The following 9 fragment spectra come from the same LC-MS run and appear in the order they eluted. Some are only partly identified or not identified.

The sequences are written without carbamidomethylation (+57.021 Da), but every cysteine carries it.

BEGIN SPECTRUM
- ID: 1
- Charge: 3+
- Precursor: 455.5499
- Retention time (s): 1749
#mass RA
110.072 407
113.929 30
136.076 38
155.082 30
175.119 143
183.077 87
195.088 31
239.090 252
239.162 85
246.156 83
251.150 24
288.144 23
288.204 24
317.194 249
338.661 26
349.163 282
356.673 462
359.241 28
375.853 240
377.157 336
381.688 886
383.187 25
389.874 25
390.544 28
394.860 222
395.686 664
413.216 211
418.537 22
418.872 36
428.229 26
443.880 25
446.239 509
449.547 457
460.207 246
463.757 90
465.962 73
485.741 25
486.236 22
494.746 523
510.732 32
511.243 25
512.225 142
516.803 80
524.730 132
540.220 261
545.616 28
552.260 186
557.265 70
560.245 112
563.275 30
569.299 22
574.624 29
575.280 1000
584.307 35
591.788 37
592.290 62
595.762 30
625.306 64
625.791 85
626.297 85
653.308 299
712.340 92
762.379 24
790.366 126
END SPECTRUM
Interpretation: (pyro)-QAGHYLHEEAAR (prob. 99%)
Peak annotations:
575.280 y5
395.686 b7++
494.746 y8++
446.239 y4
356.673 y6++
449.547 precursor-H2O+++
110.072 immonium H
377.157 b4
653.308 b6
349.163 a4
540.220 b5
317.194 y3
460.207 b8++
375.853 y9+++
394.860 y10+++
413.216 y7++
175.119 y1
512.225 a5
524.730 b9++
790.366 b7
560.245 b10++
712.340 y6
183.077 b2
246.156 y2
557.265 y5-H2O
625.306 a6
136.076 immonium Y
591.788 y10++
195.088 int(GH)
563.275 y9++
595.762 b11++
155.082 a2
428.229 y4-H2O
485.741 y8-H2O++
251.150 int(LH)
288.144 y5++
418.537 y11+++
486.236 y8-NH3++

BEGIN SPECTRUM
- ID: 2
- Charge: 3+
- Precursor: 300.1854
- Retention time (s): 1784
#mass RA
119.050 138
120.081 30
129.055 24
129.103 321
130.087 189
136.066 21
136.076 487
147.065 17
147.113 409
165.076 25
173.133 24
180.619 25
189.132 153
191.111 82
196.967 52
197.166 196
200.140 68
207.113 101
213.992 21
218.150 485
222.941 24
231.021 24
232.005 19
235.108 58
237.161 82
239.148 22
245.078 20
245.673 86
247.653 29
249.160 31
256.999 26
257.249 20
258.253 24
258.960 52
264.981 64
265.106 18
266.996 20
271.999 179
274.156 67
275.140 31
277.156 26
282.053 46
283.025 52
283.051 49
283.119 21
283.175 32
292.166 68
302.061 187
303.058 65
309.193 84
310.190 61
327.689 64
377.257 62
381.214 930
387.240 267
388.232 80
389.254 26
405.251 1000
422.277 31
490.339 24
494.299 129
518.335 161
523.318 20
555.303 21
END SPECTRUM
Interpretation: KYIIYAK (prob. 98%)
Peak annotations:
405.251 b3
381.214 y3
136.076 immonium Y
218.150 y2
147.113 y1
129.103 y1-H2O
387.240 b3-H2O
130.087 y1-NH3
518.335 b4
494.299 y4
207.113 int(YA-CO)
191.111 y3++
292.166 b2
200.140 y2-H2O
274.156 b2-H2O
377.257 a3
235.108 int(YA)
249.160 int(YI-CO)
275.140 b2-NH3
247.653 y4++
277.156 int(YI)
490.339 a4

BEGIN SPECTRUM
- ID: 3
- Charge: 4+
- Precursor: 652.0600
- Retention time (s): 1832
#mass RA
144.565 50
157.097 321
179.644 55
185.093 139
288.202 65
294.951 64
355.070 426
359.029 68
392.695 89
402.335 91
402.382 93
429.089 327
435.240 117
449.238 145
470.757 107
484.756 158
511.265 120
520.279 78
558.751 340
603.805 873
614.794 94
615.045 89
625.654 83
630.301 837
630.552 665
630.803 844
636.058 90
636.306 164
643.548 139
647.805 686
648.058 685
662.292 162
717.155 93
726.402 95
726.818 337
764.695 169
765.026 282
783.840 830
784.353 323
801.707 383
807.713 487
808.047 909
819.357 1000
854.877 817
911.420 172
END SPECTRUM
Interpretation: SPEDKVQIAANEETQEREEQM(ox)K (prob. 90%)
Peak annotations:
819.357 y13++
808.047 y20+++ M+1
630.803 y21++++ M+2
630.301 y21++++
783.840 y12++
854.877 y14++
647.805 precursor-NH3++++
648.058 precursor-NH3++++ M+1
630.552 y21++++ M+1
807.713 y20+++
726.818 y11++
157.097 a2
765.026 y19+++ M+1
911.420 y15++
764.695 y19+++
636.306 precursor-CH4SO++++ M+1
662.292 y10++
484.756 b9++
449.238 b8++
185.093 b2
511.265 b10-H2O++
636.058 precursor-CH4SO++++
392.695 b7++
520.279 b10++

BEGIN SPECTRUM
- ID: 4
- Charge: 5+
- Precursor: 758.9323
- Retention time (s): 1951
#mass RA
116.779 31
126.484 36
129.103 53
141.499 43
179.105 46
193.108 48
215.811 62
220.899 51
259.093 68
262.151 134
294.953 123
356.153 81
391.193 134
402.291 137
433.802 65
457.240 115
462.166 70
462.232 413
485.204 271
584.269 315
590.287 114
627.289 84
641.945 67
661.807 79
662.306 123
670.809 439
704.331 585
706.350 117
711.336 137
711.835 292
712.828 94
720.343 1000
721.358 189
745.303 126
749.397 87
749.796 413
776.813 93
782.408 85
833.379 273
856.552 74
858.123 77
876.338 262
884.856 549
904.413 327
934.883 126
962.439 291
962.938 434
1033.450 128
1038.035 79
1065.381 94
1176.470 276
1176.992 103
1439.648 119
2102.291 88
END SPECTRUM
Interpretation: AKQEPEVNGGSGDAVPSGNEVSENM(ox)EEEAENQAESR (prob. 90%)
Peak annotations:
720.343 b15++
704.331 y6
884.856 y15++
670.809 b14++
962.938 b20++ M+1
462.232 y4
904.413 y8
584.269 int(PSGNEV)
711.835 b15-NH3++
962.439 b20++
1176.470 y21++
833.379 y7
876.338 y15-NH3++
711.336 b15-H2O++
391.193 y3
262.151 y2
1033.450 y9
662.306 b14-NH3++
457.240 b4
590.287 y5
776.813 y13++
782.408 b7
661.807 b14-H2O++
259.093 int(EE)

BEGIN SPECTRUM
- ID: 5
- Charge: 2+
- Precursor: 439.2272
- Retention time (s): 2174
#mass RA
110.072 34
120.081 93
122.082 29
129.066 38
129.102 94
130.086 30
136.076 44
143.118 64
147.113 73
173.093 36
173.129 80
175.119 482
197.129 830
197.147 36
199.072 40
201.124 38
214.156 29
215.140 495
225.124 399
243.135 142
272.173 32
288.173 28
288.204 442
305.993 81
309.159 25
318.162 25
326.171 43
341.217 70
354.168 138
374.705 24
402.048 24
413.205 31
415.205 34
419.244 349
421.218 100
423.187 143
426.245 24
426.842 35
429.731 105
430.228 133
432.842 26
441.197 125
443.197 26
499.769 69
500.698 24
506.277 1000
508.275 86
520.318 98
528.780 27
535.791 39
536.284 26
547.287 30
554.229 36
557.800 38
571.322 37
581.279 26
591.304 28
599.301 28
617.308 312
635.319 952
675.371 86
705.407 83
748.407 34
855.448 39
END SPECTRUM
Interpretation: Q(deam)LESMIR (prob. 99%)
Peak annotations:
506.277 y4
635.319 y5
215.140 a2
175.119 y1
288.204 y2
225.124 b2-H2O
419.244 y3
617.308 y5-H2O
243.135 b2
354.168 b3-H2O
441.197 b4-H2O
748.407 y6
309.159 y5-H2O++
318.162 y5++
374.705 y6++

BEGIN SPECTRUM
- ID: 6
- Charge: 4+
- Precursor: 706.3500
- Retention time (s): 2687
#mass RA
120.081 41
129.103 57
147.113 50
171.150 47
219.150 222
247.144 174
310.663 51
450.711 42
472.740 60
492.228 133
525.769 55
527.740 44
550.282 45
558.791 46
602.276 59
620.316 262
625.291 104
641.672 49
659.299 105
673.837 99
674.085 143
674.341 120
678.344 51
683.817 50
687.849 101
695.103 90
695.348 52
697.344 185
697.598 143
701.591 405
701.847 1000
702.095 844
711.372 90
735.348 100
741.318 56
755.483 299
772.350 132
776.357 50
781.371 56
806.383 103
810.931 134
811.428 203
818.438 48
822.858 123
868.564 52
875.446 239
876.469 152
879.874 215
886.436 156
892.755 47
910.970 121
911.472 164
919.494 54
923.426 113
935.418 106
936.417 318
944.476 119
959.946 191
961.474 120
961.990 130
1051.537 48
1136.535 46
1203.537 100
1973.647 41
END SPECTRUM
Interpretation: ELRDEEQTAESIKNQMTVKEWEK isolated at M+1 (prob. 90%)
Peak annotations:
701.847 precursor-NH3++++
702.095 precursor-NH3++++ M+1
701.591 precursor-H2O++++
875.446 y14++
811.428 y13++ M+1
911.472 y15++ M+1
886.436 b15++
674.085 y22++++ M+1
810.931 y13++
492.228 b8-H2O++
772.350 b6
910.970 y15++
674.341 y22++++ M+2
961.474 y16++
625.291 b5-H2O
673.837 y22++++
129.103 y1-H2O
525.769 y8++
919.494 y7
147.113 y1
818.438 y6
527.740 b9-H2O++
450.711 b7++

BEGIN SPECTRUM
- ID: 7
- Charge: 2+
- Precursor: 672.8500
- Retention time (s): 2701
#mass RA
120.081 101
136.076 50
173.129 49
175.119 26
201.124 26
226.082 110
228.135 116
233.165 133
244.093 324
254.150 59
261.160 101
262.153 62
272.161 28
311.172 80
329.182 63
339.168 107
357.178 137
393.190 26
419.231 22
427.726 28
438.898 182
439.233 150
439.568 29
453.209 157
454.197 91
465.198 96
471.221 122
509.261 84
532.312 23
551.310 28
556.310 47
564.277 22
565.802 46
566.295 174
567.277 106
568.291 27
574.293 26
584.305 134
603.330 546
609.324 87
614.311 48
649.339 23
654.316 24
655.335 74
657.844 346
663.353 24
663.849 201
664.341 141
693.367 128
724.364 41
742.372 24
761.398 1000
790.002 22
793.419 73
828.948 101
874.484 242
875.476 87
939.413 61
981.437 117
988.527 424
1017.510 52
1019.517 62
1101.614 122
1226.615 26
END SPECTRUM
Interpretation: Q(deam)NINLSAPIMSR (prob. 55%) / QN(deam)INLSAPIMSR (prob. 40%)
These differ only in where the modification sits.
Peak annotations, assuming the first:
761.398 y7
603.330 y5
988.527 y9
244.093 b2
874.484 y8
663.849 precursor-H2O++
566.295 b5-H2O
453.209 b4-H2O
664.341 precursor-NH3++
357.178 b3
584.305 b5
1101.614 y10
471.221 b4
228.135 int(NI)
226.082 b2-H2O
339.168 b3-H2O
567.277 b5-NH3
454.197 b4-NH3
329.182 a3
262.153 y2
254.150 int(LSA-H2O)
173.129 int(LS-CO)
556.310 a5
724.364 b7-H2O
272.161 int(LSA)
551.310 y10++
201.124 int(LS)
175.119 y1
393.190 y3
654.316 b6-NH3
742.372 b7

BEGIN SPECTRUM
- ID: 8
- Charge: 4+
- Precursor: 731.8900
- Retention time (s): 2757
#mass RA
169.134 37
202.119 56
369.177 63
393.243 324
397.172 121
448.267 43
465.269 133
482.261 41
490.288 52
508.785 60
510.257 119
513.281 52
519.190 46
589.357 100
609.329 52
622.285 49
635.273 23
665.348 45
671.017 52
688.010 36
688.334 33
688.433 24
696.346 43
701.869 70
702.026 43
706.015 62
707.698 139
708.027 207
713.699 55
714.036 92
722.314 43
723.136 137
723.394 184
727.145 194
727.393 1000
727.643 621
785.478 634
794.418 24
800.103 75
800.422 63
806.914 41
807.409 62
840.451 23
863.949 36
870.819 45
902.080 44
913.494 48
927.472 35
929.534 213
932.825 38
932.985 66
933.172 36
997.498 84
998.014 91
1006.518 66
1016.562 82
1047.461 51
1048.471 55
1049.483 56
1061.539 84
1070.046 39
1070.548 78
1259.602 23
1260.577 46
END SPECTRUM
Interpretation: Q(deam)GEVIVSIEEKPKEVSEEQPVVTLEK (prob. 55%)
Peak annotations:
727.393 precursor-H2O++++
785.478 y7
727.643 precursor-NH3++++
393.243 y7++
397.172 b4-H2O
510.257 b5-H2O
589.357 y5
714.036 b19+++
997.498 b18-H2O++
1061.539 b19-H2O++
1070.548 b19++
1006.518 b18++
932.985 b17-H2O++
513.281 y9-NH3++
490.288 y4
609.329 b6-H2O
913.494 y24+++
696.346 b7-H2O
448.267 y8-H2O++
688.433 y6

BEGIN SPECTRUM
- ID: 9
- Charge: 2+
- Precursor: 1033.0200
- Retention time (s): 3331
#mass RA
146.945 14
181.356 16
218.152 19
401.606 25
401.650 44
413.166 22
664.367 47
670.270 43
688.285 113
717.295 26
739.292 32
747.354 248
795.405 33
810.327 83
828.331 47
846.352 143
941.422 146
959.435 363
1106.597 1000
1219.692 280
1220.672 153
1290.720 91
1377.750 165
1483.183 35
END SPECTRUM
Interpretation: EATEEQSALPTLMSVM(ox)LAK (prob. 85%)
Peak annotations:
1106.597 y10
959.435 b9
1219.692 y11
1377.750 y13
941.422 b9-H2O
846.352 b8
688.285 b6
1290.720 y12
828.331 b8-H2O
664.367 y6
670.270 b6-H2O
795.405 y7
413.166 b4-H2O
218.152 y2

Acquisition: The sample originates from Homo sapiens. The sample was digested using trypsin. Fragmentation method: HCD.